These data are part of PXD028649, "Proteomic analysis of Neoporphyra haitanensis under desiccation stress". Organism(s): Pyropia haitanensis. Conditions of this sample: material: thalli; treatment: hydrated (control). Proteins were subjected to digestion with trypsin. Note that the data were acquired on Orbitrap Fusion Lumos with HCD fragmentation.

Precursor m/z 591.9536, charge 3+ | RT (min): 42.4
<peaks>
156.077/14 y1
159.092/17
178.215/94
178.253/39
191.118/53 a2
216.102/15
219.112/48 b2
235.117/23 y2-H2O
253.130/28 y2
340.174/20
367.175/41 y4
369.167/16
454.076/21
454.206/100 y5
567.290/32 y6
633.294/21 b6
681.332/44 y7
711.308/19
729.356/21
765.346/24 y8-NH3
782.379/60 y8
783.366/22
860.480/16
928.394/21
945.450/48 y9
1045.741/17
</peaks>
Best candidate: AFLEDGPVYTNISGGPH, confident, 99%
PTMs: none | Formula: C80H116N20O26 | Error: +1.1 ppm | Bond coverage: 10 of 16 | Measured neutral mass: 1772.839 Da | Stretches of unproven order: A1-F2, L3-G6, P7-V8